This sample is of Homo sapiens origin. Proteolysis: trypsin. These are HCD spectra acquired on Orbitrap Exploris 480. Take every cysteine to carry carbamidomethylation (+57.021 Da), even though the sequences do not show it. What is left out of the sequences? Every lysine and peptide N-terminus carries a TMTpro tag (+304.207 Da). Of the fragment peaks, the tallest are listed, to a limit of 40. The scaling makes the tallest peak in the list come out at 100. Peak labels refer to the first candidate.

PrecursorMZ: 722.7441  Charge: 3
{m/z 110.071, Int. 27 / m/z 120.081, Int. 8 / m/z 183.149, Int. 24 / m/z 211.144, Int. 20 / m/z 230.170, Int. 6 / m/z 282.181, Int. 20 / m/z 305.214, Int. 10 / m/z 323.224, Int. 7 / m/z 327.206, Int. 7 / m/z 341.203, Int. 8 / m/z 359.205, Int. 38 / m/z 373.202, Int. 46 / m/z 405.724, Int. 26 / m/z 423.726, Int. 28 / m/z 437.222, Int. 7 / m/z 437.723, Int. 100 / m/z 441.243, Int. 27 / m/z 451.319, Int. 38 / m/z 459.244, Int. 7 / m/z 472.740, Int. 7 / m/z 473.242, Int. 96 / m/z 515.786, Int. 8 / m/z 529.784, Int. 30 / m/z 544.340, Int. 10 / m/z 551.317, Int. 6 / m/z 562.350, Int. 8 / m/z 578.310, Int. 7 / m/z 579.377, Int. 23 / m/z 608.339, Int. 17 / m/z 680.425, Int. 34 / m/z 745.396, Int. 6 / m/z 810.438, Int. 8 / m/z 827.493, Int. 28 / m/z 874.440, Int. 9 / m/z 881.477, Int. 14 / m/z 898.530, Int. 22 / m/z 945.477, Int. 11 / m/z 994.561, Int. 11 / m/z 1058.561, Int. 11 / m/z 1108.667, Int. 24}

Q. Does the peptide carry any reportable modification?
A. Yes, this peptide has oxidation on M1.

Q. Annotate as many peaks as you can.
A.
m/z 451.319: y1+ +K
m/z 579.377: y2+ +Q
m/z 680.425: y3+ +T
m/z 827.493: y4+ +F
m/z 898.530: y5+ +A
m/z 1108.667: y7+ +PL
m/z 551.317: b2+ +M[Oxidation]V
m/z 608.339: b3+ +G
m/z 745.396: b4+ +H
m/z 373.202: b4++
m/z 874.440: b5+ +E
m/z 437.723: b5++
m/z 945.477: b6+ +A
m/z 473.242: b6++
m/z 1058.561: b7+ +L
m/z 529.784: b7++
m/z 578.310: b8++ +P
m/z 562.350: y2-NH3+
m/z 544.340: b3-CH4SO+
m/z 810.438: b5-CH4SO+
m/z 881.477: b6-CH4SO+
m/z 994.561: b7-CH4SO+
m/z 183.149: int. LP-CO
m/z 211.144: int. LP
m/z 282.181: int. ALP
m/z 110.071: imm(H)
m/z 120.081: imm(F)
m/z 305.214: tag ion

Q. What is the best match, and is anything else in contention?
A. M[Oxidation]VGHEALPLAFTQK (99%)

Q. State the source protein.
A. Immunoglobulin alpha-2 heavy chain (P0DOX2), residues 416 to 429 (other genes whose proteins hold it: 2).

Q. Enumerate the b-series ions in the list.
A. b2, b3, b4, b5, b6, b7 and b8.